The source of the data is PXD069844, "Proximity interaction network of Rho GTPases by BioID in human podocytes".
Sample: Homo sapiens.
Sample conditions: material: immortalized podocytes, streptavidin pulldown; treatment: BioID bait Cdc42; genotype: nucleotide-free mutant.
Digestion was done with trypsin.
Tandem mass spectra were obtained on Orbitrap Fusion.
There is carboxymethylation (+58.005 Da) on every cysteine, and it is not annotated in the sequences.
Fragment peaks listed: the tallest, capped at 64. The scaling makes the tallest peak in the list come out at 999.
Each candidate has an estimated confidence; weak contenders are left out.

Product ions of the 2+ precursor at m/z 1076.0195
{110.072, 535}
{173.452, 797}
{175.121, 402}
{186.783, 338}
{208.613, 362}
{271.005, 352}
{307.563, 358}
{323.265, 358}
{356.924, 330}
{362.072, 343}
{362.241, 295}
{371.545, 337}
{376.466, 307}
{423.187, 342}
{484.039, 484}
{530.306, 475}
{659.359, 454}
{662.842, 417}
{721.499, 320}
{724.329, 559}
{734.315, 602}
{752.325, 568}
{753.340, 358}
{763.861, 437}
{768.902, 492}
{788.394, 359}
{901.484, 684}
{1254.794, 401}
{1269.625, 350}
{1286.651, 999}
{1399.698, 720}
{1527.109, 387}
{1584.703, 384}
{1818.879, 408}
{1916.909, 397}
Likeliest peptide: (pyro)-QVTESSHLEQQLEEANAVR
Confidence: 90%
PTMs: cyclisation to pyroglutamate on the N-terminus
Molecular formula: C89H143N27O35
Calculated mass: 2150.0240 Da
Error: +0.2 ppm
Intensity explained: 48%
Bond coverage: 8 of 18
From protein: Serine/threonine-protein kinase MRCK alpha (CDC42BPA, Q5VT25)
Protein positions: 502-520
Species: Homo sapiens
Residues whose order the peaks leave open: Q1-S6, E9-Q11, A15-V18
Peak identities:
  110.072 imm. H
  175.121 y1
  423.187 b4-H2O
  530.306 y5
  659.359 y6
  724.329 a7
  734.315 b7-H2O
  752.325 b7
  768.902 y13++
  788.394 y7
  901.484 y8
  1269.625 y11-NH3
  1286.651 y11
  1399.698 y12